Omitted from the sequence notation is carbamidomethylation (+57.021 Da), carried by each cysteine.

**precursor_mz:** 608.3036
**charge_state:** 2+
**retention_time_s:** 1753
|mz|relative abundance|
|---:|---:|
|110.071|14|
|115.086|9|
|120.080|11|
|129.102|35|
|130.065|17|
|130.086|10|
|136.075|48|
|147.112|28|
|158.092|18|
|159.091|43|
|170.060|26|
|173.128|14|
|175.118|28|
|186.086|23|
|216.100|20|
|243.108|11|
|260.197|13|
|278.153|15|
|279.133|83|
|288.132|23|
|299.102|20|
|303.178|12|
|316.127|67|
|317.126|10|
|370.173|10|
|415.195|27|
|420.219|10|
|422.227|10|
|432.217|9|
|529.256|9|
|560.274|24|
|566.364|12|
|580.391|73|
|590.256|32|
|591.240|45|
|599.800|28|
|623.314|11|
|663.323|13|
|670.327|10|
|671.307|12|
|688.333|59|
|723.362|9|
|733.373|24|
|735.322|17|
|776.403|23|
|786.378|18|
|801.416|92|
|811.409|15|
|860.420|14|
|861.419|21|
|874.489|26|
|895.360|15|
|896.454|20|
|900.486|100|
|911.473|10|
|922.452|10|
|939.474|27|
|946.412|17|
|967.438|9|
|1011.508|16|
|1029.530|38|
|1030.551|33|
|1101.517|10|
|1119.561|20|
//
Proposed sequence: WEVLQQEQR (confidence 90%)
Elemental formula: C53H82N16O17
Theoretical neutral mass: 1214.6044 Da
Error: -9.6 ppm
Intensity explained: 37%
Cleavages seen: 8 of 8
Source protein: RAB6-interacting golgin (GORAB, Q5T7V8)
Position in protein: 146-154
Precursor neutral mass: 1214.593 Da
Peak assignments: 175.12: y1, 303.18: y2, 432.22: y3, 560.27: y4, 688.33: y5, 801.42: y6, 900.49: y7, 1029.53: y8, 316.13: b2, 415.20: b3, 158.09: y1-17, 670.33: y5-18, 671.31: y5-17, 1011.51: y8-18, 288.13: a2, 159.09: immonium W

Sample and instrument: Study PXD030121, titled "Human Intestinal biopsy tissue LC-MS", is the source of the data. Organism(s): Homo sapiens. Conditions of this sample: material: colon biopsy tissue; clinical group: severe ulcerative colitis; treatment: none (no infliximab history). Enzymatic digestion was performed using trypsin. Spectra were acquired by HCD fragmentation; the instrument was Orbitrap Exploris 480.